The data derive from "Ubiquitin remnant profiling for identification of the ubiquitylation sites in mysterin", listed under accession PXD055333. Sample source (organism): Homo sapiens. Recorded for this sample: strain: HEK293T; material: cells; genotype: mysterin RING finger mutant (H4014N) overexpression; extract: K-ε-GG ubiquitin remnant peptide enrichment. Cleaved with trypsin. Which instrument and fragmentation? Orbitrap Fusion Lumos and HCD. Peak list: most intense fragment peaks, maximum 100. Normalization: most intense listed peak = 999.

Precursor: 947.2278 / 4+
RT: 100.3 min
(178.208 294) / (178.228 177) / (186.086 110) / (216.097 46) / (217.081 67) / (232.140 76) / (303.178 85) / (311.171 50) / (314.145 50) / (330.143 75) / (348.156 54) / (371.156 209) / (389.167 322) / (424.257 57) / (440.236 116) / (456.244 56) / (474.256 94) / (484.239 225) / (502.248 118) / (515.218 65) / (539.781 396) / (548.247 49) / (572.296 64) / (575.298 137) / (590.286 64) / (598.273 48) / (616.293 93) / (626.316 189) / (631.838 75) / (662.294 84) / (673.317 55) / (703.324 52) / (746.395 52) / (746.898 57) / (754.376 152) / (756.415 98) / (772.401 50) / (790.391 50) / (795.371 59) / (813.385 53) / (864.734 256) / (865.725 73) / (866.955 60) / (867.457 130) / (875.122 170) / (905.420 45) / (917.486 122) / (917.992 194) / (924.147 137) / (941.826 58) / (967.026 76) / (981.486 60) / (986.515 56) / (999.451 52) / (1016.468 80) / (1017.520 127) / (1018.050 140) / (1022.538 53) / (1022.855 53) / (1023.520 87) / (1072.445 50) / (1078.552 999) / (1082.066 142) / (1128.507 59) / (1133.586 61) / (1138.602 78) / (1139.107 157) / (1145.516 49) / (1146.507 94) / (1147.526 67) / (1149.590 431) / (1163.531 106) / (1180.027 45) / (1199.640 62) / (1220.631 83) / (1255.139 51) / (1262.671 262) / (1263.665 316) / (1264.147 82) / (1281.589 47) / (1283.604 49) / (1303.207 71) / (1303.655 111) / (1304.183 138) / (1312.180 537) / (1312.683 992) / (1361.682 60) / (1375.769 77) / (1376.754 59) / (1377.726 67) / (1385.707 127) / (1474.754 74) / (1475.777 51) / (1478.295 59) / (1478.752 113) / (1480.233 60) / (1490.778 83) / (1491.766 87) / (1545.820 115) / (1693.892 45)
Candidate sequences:
#1 ATDTINSQGQFPSYLETVTK(+114.04)DILAPNLQWHAGR, confident
Formula: C167H257N47O54 | Monoisotopic mass: 3784.8809 Da | Precursor mass error: +0.3 ppm | Matched intensity: 68% | Bond coverage: 24 of 32 | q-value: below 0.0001 | Source protein: Dynein axonemal assembly factor 5 (DNAAF5, Q86Y56) | Organism: Homo sapiens
Ions assigned:
  186.086 int QG
  216.097 int SQ
  217.081 int TD
  232.140 y2
  303.178 y3
  314.145 int QGQ
  330.143 int NSQ
  348.156 int PSY
  371.156 b4-H2O
  389.167 b4
  440.236 y4
  474.256 a5
  484.239 b5-H2O
  502.248 b5
  539.781 y9++
  575.298 y10++
  598.273 b6-H2O
  616.293 b6
  626.316 y5
  631.838 y11++
  703.324 b7
  754.376 y6
  866.955 y14++
  867.457 y7
  875.122 y22+++
  917.486 y15++
  917.992 y15++ iso1
  924.147 y23+++
  967.026 y16++
  981.486 y8
  1016.468 b10
  1078.552 y9
  1082.066 y18++
  1138.602 y19++
  1139.107 y19++ iso1
  1145.516 b11-H2O
  1146.507 b11-NH3
  1149.590 y10
  1163.531 b11
  1255.139 y21-NH3++
  1262.671 y11
  1263.665 y21++
  1303.655 y22-NH3++
  1312.180 y22++
  1312.683 y22++ iso1
  1375.769 y12
  1385.707 y23++
  1490.778 y13